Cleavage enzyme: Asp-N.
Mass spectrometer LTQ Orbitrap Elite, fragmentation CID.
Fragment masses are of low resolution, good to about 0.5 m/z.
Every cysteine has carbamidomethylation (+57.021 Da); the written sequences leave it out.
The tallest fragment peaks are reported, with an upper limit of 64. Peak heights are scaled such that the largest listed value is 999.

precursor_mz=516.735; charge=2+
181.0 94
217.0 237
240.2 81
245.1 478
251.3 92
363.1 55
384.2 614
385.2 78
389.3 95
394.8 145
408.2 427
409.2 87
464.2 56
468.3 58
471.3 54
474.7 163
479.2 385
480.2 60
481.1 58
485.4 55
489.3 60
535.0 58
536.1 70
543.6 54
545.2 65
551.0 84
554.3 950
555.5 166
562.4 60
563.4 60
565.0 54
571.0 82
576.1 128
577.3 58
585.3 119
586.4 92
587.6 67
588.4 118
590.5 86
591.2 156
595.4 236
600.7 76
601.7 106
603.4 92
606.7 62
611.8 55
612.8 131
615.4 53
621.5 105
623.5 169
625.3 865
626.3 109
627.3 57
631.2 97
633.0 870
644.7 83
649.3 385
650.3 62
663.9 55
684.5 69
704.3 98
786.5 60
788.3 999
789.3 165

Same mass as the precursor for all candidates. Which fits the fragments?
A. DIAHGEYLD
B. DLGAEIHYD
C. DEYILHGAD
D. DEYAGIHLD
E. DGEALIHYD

D fits best. Matching the b and y ions to the spectrum gives 2 for A, 0 for B, 5 for C, 11 for D and 0 for E.

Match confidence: very high
Ion assignments: 384.2 [y3]; 554.3 [y5]; 625.3 [y6]; 788.3 [y7]; 394.8 [y7^2]; 245.1 [b2]; 408.2 [b3]; 479.2 [b4]; 536.1 [b5]; 649.3 [b6]; 631.2 [b6-H2O]; 217.0 [a2]; 385.2 [y3+i]; 409.2 [b3+i]; 480.2 [b4+i]; 626.3 [y6+i]; 650.3 [b6+i]; 789.3 [y7+i]